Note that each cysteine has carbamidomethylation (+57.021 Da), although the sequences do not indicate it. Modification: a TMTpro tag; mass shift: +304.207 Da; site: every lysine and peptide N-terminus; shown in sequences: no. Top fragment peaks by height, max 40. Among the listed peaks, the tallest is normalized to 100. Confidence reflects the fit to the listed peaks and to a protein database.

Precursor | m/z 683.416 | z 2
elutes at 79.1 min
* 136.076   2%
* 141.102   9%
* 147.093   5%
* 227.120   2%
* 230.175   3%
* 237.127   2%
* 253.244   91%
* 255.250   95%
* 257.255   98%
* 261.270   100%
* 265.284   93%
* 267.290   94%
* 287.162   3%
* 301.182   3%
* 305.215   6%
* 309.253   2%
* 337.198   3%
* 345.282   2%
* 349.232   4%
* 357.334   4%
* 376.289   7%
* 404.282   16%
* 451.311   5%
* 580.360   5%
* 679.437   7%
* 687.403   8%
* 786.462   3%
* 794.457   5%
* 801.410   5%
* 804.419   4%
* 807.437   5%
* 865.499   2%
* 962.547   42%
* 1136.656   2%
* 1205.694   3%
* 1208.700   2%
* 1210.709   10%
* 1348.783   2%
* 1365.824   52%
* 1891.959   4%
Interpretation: VPADVEK (0.90)
Molecular formula: C49[13C]14H106N10[15N]4O18
Calculated mass: 1364.8161 Da
Cleavages seen: 6 of 6
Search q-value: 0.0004
What each peak is:
* 136.076   2% "none"
* 141.102   9% "none"
* 147.093   5% "none"
* 227.120   2% "none"
* 230.175   3% "none"
* 237.127   2% "none"
* 253.244   91% "none"
* 255.250   95% "none"
* 257.255   98% "none"
* 261.270   100% "none"
* 265.284   93% "none"
* 267.290   94% "none"
* 287.162   3% "none"
* 301.182   3% "none"
* 305.215   6% "tag ion"
* 309.253   2% "none"
* 337.198   3% "none"
* 345.282   2% "none"
* 349.232   4% "none"
* 357.334   4% "none"
* 376.289   7% "a(1)"
* 404.282   16% "b(1)"
* 451.311   5% "y(1)"
* 580.360   5% "y(2)"
* 679.437   7% "y(3)"
* 687.403   8% "b(4)"
* 786.462   3% "b(5)"
* 794.457   5% "y(4)"
* 801.410   5% "none"
* 804.419   4% "none"
* 807.437   5% "none"
* 865.499   2% "y(5)"
* 962.547   42% "y(6)"
* 1136.656   2% "none"
* 1205.694   3% "none"
* 1208.700   2% "none"
* 1210.709   10% "none"
* 1348.783   2% "none"
* 1365.824   52% "p"
* 1891.959   4% "none"

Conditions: Sample species: Cricetulus griseus. Proteolysis: trypsin. The measurements were made on timsTOF Pro.